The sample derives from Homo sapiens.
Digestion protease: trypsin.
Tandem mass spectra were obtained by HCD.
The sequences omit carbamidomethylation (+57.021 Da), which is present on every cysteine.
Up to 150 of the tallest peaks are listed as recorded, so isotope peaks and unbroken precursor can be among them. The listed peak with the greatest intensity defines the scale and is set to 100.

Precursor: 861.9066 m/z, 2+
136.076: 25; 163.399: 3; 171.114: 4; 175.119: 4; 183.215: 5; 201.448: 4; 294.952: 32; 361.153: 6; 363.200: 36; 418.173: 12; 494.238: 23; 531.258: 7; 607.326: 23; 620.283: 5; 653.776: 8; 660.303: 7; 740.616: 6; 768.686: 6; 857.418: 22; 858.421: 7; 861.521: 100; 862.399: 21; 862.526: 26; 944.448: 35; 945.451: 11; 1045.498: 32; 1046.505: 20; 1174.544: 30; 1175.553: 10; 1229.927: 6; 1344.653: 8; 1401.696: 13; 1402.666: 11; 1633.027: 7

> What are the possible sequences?
SAYGGLQ(+0.98)TSSYLMSTR
Certainty: 0.99

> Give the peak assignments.
136.076 = imm Y, 171.114 = internal GL, 175.119 = y1, 361.153 = b4-H2O, 363.200 = y3, 418.173 = b5-H2O, 494.238 = y4, 531.258 = b6-H2O, 607.326 = y5, 660.303 = b7-H2O, 857.418 = y7, 858.421 = y7 isotope, 944.448 = y8, 945.451 = y8 isotope, 1045.498 = y9, 1046.505 = y9 isotope, 1174.544 = y10, 1175.553 = y10 isotope, 1344.653 = y12

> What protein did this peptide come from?
Neurofilament light polypeptide (NEFL, P07196), residues 422 to 437.

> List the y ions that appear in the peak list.
y1, y3, y4, y5, y7, y8, y9, y10 and y12.

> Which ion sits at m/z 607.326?
m/z 607.326, ion y5, the last 5 residues (LMSTR), charge 1+.